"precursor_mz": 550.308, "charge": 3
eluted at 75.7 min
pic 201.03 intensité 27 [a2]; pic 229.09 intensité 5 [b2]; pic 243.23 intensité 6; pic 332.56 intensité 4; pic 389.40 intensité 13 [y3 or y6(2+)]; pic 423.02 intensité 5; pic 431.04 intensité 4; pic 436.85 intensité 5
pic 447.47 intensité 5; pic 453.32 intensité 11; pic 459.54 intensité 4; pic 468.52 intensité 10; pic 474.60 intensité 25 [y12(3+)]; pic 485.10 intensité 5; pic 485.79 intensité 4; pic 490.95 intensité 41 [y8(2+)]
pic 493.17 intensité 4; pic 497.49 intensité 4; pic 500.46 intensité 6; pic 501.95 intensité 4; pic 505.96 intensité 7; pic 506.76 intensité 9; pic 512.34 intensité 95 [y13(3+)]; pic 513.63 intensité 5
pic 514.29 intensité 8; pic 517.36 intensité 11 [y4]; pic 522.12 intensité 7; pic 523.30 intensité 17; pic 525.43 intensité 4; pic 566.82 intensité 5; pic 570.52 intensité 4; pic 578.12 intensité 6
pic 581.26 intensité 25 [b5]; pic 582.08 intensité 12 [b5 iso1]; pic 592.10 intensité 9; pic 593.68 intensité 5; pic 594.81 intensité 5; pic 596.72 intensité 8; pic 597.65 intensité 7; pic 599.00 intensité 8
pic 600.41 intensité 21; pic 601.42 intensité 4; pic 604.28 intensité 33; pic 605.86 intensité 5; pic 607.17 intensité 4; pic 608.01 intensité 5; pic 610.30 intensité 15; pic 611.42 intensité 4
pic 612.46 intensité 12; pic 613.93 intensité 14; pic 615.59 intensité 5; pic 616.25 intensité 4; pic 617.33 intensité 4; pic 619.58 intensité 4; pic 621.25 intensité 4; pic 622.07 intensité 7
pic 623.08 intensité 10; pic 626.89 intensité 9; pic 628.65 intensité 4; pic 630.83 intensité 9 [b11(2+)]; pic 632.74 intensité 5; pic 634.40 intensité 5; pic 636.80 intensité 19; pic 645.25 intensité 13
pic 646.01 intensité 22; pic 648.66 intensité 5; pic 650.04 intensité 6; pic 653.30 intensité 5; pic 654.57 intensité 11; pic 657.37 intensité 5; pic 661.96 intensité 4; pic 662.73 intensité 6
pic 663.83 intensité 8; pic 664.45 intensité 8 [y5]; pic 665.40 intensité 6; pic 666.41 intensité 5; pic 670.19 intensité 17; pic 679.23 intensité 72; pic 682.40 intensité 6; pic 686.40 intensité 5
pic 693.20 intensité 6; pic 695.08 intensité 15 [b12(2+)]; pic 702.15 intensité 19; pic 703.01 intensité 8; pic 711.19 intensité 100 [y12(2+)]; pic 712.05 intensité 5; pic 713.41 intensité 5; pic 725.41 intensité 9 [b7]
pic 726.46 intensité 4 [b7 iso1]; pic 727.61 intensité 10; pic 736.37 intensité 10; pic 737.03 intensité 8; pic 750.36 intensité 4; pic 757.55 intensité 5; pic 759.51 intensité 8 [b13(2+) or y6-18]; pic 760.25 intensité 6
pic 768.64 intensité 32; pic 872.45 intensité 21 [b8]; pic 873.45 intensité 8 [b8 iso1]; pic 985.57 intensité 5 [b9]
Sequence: DLPRVSGFLM(ox)KKEL, probability 99%
Molecular formula: C74H125N19O21S
Calculated monoisotopic mass: 1647.9018 Da
Share of listed intensity explained: 39%
Bonds covered: 10 of 13
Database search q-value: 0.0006
Species: Schizosaccharomyces pombe
Neutral mass: 1647.902 Da
Residues the ladder does not order: P3-V5, E13-L14

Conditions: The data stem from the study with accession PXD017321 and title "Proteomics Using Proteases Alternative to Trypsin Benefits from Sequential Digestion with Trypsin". The biological material was derived from Schizosaccharomyces pombe OY26. Mass spectrometer: LTQ Orbitrap Elite. Fragmentation method: CID. MS2 resolution: low (0.5 m/z tolerance).